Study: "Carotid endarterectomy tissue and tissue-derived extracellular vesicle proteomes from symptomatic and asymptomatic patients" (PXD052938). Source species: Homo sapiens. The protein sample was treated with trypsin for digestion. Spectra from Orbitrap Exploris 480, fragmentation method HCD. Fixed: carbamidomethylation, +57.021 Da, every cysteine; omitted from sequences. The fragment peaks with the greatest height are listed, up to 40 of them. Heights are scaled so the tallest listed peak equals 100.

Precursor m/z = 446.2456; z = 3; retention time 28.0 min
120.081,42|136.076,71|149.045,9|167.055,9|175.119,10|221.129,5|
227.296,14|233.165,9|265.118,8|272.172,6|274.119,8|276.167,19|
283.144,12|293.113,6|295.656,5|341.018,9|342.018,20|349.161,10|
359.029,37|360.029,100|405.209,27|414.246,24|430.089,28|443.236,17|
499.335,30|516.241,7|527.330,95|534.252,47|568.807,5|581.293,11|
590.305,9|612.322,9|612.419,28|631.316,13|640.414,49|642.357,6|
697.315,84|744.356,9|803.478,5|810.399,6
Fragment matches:
136.076  imm(Y)
175.119  y1
265.118  YE-CO internal
276.167  y2
293.113  YE internal
349.161  y5(2+)
405.209  y3
414.246  b4
499.335  a5
516.241  y4-H2O
527.330  b5
534.252  y4
612.419  a6
640.414  b6
697.315  y5
803.478  b7
810.399  y6
Rank 1: RISGLIYEETR - 0.99
Mods: none; Mass error: +0.2 ppm; Explained intensity: 57%; Bonds covered: 7 of 10; Source protein: Histone H4 (H4C1, P62805); Location: 46-56; Measured neutral mass: 1335.715 Da; Residues the ladder does not order: R1-G4